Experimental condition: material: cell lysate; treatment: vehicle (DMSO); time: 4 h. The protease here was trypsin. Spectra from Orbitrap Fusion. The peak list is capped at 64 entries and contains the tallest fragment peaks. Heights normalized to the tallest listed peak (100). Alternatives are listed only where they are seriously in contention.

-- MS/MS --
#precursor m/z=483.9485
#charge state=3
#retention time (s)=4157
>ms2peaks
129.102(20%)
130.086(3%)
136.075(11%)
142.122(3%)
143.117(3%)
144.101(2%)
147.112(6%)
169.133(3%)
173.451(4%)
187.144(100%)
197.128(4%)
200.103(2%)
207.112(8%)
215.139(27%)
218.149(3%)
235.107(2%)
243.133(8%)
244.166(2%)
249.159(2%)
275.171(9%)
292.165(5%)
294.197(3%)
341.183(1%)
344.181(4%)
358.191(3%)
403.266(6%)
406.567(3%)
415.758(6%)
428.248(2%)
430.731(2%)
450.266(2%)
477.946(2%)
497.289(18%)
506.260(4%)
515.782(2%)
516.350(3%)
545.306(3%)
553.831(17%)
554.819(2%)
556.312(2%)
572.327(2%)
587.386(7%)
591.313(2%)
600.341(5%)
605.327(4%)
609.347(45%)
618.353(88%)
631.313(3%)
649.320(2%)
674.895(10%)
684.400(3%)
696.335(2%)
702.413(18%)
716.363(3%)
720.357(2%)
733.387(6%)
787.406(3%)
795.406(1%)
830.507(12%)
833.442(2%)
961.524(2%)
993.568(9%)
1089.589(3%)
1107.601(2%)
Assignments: 147.112 is y1 | 218.149 is y2 | 275.171 is y3 | 403.266 is y4 | 516.350 is y5 | 587.386 is y6 | 294.197 is y6(2+) | 702.413 is y7 | 830.507 is y8 | 415.758 is y8(2+) | 993.568 is y9 | 497.289 is y9(2+) | 553.831 is y10(2+) | 618.353 is y11(2+) | 674.895 is y12(2+) | 450.266 is y12(3+) | 215.139 is b2 | 344.181 is b3 | 129.102 is y1-H2O | 130.086 is y1-NH3 | 684.400 is y7-H2O | 609.347 is y11-H2O(2+) | 197.128 is b2-H2O | 187.144 is a2 | 477.946 is p-H2O(3+) | 243.133 is int IE | 292.165 is int YK | 428.248 is int KDAL | 136.075 is imm Y
Best match: TIELYKDALKGAK - 99%
Chemical formula: C66H112N16O20; Matched intensity: 83%; Backbone bonds with an ion: 12 of 12; From protein: Phosphoglycerate kinase (pgk, C0CYP0); Protein positions: 310-322; Species: [Clostridium] asparagiforme; Measured neutral mass: 1448.824 Da